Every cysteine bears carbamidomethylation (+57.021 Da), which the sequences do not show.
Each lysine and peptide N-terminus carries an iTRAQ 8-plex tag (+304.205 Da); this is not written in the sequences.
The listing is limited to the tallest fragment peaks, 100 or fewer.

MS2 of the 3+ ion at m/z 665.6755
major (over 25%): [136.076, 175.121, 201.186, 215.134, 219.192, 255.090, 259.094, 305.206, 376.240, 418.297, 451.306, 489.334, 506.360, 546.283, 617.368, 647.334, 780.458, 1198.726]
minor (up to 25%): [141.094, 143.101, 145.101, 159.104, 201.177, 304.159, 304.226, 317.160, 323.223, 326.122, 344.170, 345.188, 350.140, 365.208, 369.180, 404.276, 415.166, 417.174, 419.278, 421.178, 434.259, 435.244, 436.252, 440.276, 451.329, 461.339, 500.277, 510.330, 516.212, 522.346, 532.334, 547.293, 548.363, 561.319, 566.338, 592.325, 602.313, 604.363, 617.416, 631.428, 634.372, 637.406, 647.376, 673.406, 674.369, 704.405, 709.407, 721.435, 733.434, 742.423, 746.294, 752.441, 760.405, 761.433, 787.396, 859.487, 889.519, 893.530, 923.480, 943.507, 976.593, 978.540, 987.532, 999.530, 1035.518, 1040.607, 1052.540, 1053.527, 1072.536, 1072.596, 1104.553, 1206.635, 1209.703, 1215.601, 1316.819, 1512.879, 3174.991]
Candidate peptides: {"LAQYYEYLTLEER": "almost certain, 99%"}
Elemental formula: C85[13C]7H139N20[15N]O28
Intensity explained: 27%
Bonds covered: 10 of 12
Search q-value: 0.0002
From protein: AP complex subunit sigma (Ahy_A05g023324, A0A444YZU3)
Protein's organism: Arachis hypogaea
Measured neutral mass: 1994.005 Da
Order not shown by the fragments: Q3-Y4, L10-E11
Interpreted peaks: {"immonium Y": 136.076, "y1": 175.121, "y2": 304.159, "b1": 418.297, "a2": 461.339, "b2": 489.334, "y4": 546.283, "y5": 647.334, "y6-H2O": 742.423, "y6": 760.405, "b4": 780.458, "y7": 923.480, "b5": 943.507, "y8-NH3": 1035.518, "y8": 1052.540, "y9": 1215.601}

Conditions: Sampled organism(s): Arachis hypogaea. The sample: run type: fraction series; material: shell; extract: high-pH reversed-phase peptide fraction; itraq channels: mixed treatment conditions. Protease for the digest: trypsin. MS used: TripleTOF 5600.